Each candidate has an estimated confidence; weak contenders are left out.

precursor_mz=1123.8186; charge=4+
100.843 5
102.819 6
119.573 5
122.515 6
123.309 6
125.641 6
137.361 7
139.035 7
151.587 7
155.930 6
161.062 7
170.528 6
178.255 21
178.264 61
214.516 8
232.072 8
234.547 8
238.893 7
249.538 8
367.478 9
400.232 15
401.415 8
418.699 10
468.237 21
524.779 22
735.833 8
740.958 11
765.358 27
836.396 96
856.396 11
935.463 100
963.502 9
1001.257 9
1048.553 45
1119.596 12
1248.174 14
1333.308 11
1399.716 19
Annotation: y3 (400.232) | y7++ (740.958) | y14++ (1119.596) | y17++ (1248.174) | y20++ (1399.716) | b4 (765.358) | b5 (836.396) | b6 (935.463) | b7 (1048.553)
Ranked matches:
* (tmtpro)-TDEDAVLMDGLTESDTASVNENGLDDSEK(tmtpro)K(tmtpro)PQR (0.90)
Mods: a TMTpro tag on the N-terminus, a TMTpro tag on K29 and a TMTpro tag on K30 | Formula: C168[13C]21H310N44[15N]6O72S | Matched intensity: 52% | Protein match: RNA-binding protein FXR1 (Fxr1, Q61584) | Position in protein: 540-572 | Observed mass: 4491.245 Da | Residues the ladder does not order: T1-D4, M8-E13, S14-T16, A17-V19, N20-D26, S27-K30, P31-R33

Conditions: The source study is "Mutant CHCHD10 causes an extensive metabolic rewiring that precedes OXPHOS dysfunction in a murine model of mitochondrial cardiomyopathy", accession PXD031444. The sample was taken from Mus musculus. Conditions of this sample: material: heart. Proteolysis was carried out with trypsin. Fragment spectra were generated by HCD and measured on Orbitrap Fusion Lumos.